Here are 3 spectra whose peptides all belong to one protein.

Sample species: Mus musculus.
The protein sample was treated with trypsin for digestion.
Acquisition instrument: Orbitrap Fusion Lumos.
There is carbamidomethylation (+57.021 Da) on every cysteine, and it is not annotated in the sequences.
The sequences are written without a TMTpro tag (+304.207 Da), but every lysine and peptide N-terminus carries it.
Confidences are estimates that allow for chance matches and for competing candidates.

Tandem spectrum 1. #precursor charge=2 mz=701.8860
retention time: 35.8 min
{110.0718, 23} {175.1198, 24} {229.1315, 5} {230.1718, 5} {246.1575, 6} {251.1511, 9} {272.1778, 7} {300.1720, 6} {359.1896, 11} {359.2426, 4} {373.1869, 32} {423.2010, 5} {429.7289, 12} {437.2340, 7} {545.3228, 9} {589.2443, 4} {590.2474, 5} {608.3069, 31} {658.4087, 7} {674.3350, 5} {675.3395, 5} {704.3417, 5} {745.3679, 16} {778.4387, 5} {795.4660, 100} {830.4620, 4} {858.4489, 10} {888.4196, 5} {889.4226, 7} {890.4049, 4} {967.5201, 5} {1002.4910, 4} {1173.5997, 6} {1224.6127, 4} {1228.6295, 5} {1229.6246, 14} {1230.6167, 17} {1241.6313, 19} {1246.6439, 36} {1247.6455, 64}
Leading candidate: MGDHLWIAR
Assignment confidence: 99%
Marked peaks:
  110.0718 imm H
  175.1198 y1
  229.1315 y2-NH3
  246.1575 y2
  251.1511 internal HL
  272.1778 internal LW-CO
  300.1720 internal LW
  359.2426 y3
  373.1869 b4++
  423.2010 internal GDHL
  429.7289 b5++
  437.2340 internal HLW
  545.3228 y4
  608.3069 b3
  658.4087 y5
  745.3679 b4
  778.4387 y6-NH3
  795.4660 y6
  830.4620 a5
  858.4489 b5
  967.5201 y8

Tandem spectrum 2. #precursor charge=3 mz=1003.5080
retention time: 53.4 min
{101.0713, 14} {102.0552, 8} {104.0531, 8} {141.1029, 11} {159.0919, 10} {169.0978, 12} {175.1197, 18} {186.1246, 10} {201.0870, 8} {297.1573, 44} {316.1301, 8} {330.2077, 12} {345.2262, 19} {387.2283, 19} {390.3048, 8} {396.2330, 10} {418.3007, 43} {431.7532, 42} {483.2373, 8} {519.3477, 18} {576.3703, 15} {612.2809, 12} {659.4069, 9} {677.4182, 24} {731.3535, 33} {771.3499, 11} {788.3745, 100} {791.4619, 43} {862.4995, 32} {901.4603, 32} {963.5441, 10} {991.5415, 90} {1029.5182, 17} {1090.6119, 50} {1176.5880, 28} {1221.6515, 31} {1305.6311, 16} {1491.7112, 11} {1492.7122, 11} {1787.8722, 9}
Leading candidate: ITGTNAEVMPAQWEFQIGPCEGIR
Assignment confidence: 99%
Marked peaks:
  101.0713 imm Q
  102.0552 imm E
  104.0531 imm M
  141.1029 internal PA-CO
  159.0919 imm W
  169.0978 internal PA
  175.1197 y1
  201.0870 internal AE
  297.1573 internal PAQ
  316.1301 internal WE
  345.2262 y3
  390.3048 a1
  418.3007 b1
  483.2373 internal PAQW
  519.3477 b2
  576.3703 b3
  612.2809 internal PAQWE
  659.4069 b4-H2O
  677.4182 b4
  731.3535 y6
  771.3499 y7-NH3
  788.3745 y7
  791.4619 b5
  862.4995 b6
  901.4603 y8
  963.5441 a7
  991.5415 b7
  1029.5182 y9
  1090.6119 b8
  1176.5880 y10
  1221.6515 b9
  1305.6311 y11
  1491.7112 y12
  1492.7122 y12 isotope
  1787.8722 y15

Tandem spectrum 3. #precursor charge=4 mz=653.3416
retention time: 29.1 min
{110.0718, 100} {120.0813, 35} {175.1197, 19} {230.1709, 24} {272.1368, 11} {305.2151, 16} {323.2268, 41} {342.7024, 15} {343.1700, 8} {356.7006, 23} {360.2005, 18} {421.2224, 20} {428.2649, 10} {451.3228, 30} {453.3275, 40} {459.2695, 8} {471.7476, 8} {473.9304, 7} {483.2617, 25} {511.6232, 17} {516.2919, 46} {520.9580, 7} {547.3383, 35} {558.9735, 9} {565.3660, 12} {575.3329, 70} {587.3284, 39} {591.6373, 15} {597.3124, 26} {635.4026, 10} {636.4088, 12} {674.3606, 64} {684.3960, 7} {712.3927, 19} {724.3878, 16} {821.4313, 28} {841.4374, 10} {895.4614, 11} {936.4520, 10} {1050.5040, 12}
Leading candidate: RLTGFHETSNINDFSAGVANR
Assignment confidence: 99%
Marked peaks:
  110.0718 imm H
  120.0813 imm F
  175.1197 y1
  272.1368 y2-NH3
  305.2151 intact tag
  343.1700 y3-NH3
  360.2005 y3
  459.2695 y4
  483.2617 b10+++
  516.2919 y5
  520.9580 b11+++
  558.9735 b12+++
  587.3284 y6
  597.3124 b13+++
  674.3606 y7
  724.3878 b10++
  821.4313 y8
  895.4614 b13++
  936.4520 y9
  1050.5040 y10

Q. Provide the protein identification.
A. Glutamine synthetase (Glul, P15105).

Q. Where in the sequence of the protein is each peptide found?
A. ITGTNAEVMPAQWEFQIGPCEGIR (190-213), MGDHLWIAR (214-222), RLTGFHETSNINDFSAGVANR (299-319).

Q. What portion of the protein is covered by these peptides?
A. The coverage comes to 54 of 373 residues, or 14%.